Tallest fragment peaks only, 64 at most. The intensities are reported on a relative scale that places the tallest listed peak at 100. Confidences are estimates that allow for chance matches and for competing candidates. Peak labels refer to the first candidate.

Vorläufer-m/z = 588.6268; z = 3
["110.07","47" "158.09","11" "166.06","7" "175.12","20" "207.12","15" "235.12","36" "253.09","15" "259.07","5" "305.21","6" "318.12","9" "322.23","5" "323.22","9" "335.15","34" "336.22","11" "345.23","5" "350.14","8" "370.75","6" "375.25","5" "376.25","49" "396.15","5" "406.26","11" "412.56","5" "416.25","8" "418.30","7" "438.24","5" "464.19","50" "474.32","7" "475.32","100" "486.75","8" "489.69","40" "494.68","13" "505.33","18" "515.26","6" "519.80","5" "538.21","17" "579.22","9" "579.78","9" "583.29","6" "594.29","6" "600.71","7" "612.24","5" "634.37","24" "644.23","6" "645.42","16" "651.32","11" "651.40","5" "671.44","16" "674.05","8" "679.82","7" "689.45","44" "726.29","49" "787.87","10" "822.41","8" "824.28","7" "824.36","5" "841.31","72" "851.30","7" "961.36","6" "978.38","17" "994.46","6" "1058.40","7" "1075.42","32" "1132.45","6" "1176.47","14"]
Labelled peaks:
m/z 175.12: y1 +R
m/z 335.15: y2 +C(cam)
m/z 464.19: y3 +E
m/z 579.22: y4 +D
m/z 726.29: y5 +F
m/z 841.31: y6 +D
m/z 978.38: y7 +H
m/z 489.69: y7 2+
m/z 1075.42: y8 +P
m/z 538.21: y8 2+
m/z 1176.47: y9 +T
m/z 376.25: b1 +(tmtpro)-A
m/z 475.32: b2 +V
m/z 689.45: b4 +IT
m/z 519.80: b7 2+ +PHD
m/z 158.09: y1-NH3
m/z 318.12: y2-NH3
m/z 824.28: y6-NH3
m/z 1058.40: y8-NH3
m/z 671.44: b4-H2O
m/z 207.12: internal PH-CO
m/z 235.12: internal PH
m/z 253.09: internal HD
m/z 350.14: internal PHD
m/z 110.07: immonium H
m/z 305.21: tag ion
Leading candidate: (tmtpro)-AVITPHDFDEC(cam)R
Chance of being right: 99%
Modified residues: a TMTpro tag on the N-terminus and carbamidomethylation on C11; Molecular formula: C70[13C]7H119N19[15N]2O24S; Error: -2.7 ppm; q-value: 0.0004; Precursor neutral mass: 1762.859 Da; Residues the ladder does not order: none

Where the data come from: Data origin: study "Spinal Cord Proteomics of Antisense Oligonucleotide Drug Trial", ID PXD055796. Organism: Homo sapiens. Sample details: run type: fraction series; material: spinal cord tissue; extract: high-pH reversed-phase peptide fraction; fraction: 57. enzyme=trypsin. Which instrument and fragmentation? Orbitrap Astral and HCD.